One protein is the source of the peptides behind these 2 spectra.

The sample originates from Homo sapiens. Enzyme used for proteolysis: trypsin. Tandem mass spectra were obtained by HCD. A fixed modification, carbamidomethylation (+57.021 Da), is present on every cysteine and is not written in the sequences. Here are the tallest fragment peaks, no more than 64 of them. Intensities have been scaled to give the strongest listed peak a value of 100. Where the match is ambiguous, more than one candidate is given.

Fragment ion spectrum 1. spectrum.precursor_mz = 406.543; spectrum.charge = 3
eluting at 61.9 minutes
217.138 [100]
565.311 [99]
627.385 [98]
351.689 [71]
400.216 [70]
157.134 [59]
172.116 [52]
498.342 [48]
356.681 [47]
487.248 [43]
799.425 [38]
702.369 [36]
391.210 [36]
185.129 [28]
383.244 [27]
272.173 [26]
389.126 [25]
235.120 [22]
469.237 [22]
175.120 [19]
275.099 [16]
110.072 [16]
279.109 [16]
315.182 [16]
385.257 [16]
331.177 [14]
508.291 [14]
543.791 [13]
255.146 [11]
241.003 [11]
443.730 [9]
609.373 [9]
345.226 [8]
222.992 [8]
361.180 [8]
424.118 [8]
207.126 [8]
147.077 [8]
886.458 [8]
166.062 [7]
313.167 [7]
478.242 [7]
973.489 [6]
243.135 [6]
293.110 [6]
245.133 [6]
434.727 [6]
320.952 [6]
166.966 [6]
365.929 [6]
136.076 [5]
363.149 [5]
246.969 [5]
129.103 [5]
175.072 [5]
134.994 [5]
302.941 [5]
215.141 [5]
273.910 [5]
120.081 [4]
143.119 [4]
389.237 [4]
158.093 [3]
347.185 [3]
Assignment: MISSPHGYGIR (secure)
Assignments:
217.138 [100] "a2"
565.311 [99] "y5"
627.385 [98] "none"
351.689 [71] "y6^2"
400.216 [70] "y7^2"
157.134 [59] "none"
172.116 [52] "none"
498.342 [48] "none"
356.681 [47] "none"
487.248 [43] "y9^2"
799.425 [38] "y7"
702.369 [36] "y6"
391.210 [36] "none"
185.129 [28] "none"
383.244 [27] "none"
272.173 [26] "none"
389.126 [25] "none"
235.120 [22] "internal PH"
469.237 [22] "none"
175.120 [19] "y1"
275.099 [16] "none"
110.072 [16] "H immonium"
279.109 [16] "none"
315.182 [16] "none"
385.257 [16] "none"
331.177 [14] "none"
508.291 [14] "y4"
543.791 [13] "y10^2"
255.146 [11] "none"
241.003 [11] "none"
443.730 [9] "y8^2"
609.373 [9] "none"
345.226 [8] "y3"
222.992 [8] "none"
361.180 [8] "none"
424.118 [8] "none"
207.126 [8] "internal PH-28"
147.077 [8] "internal SS-28"
886.458 [8] "y8"
166.062 [7] "none"
313.167 [7] "none"
478.242 [7] "y9-18^2"
973.489 [6] "y9"
243.135 [6] "none"
293.110 [6] "none"
245.133 [6] "b2"
434.727 [6] "y8-18^2"
320.952 [6] "none"
166.966 [6] "none"
365.929 [6] "none"
136.076 [5] "Y immonium"
363.149 [5] "none"
246.969 [5] "none"
129.103 [5] "none"
175.072 [5] "internal SS"
134.994 [5] "none"
302.941 [5] "none"
215.141 [5] "none"
273.910 [5] "none"
120.081 [4] "none"
143.119 [4] "none"
389.237 [4] "none"
158.093 [3] "y1-17"
347.185 [3] "none"

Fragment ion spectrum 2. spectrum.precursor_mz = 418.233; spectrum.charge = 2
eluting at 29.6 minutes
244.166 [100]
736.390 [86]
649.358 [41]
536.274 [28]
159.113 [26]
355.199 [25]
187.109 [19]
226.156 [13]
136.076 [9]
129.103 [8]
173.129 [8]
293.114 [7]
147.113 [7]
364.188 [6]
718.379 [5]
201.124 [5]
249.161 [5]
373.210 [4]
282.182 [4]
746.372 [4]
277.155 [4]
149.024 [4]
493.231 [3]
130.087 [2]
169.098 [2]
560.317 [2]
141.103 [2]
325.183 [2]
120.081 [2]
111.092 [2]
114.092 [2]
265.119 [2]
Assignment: VSLYQ(deam)PK (secure)
Assignments:
244.166 [100] "y2"
736.390 [86] "y6"
649.358 [41] "y5"
536.274 [28] "y4"
159.113 [26] "a2"
355.199 [25] "y3-18"
187.109 [19] "b2"
226.156 [13] "y2-18"
136.076 [9] "Y immonium"
129.103 [8] "y1-18"
173.129 [8] "internal SL-28"
293.114 [7] "internal YQ(deam)"
147.113 [7] "y1"
364.188 [6] "internal SLY"
718.379 [5] "y6-18"
201.124 [5] "internal SL"
249.161 [5] "internal LY-28"
373.210 [4] "y3"
282.182 [4] "b3-18"
746.372 [4] "none"
277.155 [4] "internal LY"
149.024 [4] "none"
493.231 [3] "internal SLYQ(deam)"
130.087 [2] "y1-17"
169.098 [2] "b2-18"
560.317 [2] "none"
141.103 [2] "none"
325.183 [2] "y5^2"
120.081 [2] "none"
111.092 [2] "none"
114.092 [2] "none"
265.119 [2] "internal YQ(deam)-28"

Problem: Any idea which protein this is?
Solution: DDB1- and CUL4-associated factor 10 (DCAF10, Q5QP82).

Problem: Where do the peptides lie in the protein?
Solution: MISSPHGYGIR (486-496), VSLYQPK (552-558).

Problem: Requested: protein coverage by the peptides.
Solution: covered=18; length=559 residues; coverage=3%